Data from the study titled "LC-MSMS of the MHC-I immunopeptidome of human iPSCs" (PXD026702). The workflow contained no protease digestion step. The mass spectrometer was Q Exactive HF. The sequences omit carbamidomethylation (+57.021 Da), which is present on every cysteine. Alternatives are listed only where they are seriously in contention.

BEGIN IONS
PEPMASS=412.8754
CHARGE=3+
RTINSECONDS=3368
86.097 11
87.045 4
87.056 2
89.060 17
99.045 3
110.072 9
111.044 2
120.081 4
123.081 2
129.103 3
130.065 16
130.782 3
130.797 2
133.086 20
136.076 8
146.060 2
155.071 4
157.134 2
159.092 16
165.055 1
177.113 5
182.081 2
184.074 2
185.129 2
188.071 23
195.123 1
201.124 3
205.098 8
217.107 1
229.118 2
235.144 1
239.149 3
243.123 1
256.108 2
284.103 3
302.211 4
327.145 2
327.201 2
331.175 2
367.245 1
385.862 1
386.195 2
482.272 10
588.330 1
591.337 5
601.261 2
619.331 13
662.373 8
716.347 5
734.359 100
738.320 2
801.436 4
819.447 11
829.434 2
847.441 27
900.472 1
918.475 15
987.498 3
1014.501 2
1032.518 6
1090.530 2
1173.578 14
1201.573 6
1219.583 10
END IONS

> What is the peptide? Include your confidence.
- RPIDHDLANW	secure

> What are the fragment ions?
{"86.097": "Imm-L/I", "87.056": "Imm-N", "110.072": "Imm-H", "157.134": "internal LA-CO", "159.092": "Imm-W", "185.129": "internal LA", "201.124": "internal ID-CO", "205.098": "y(1)", "229.118": "internal ID", "367.245": "b(3)", "482.272": "b(4)", "591.337": "a(5)", "601.261": "y(5)-NH3", "619.331": "b(5)", "716.347": "b(6)-H2O", "734.359": "b(6)", "738.320": "y(6)-NH3", "819.447": "a(7)", "829.434": "b(7)-H2O", "847.441": "b(7)", "900.472": "b(8)-H2O", "918.475": "b(8)", "1014.501": "b(9)-H2O", "1032.518": "b(9)"}

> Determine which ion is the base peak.
m/z: 734.359 | Ion: b(6) | Description: the first 6 residues (RPIDHD), charge 1+

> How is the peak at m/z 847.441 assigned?
The ion observed at m/z 847.441 is b(7). It represents the first 7 residues (RPIDHDL), charge 1+.

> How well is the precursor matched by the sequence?
The calculated m/z is 412.8755, so the error is -0.3 ppm.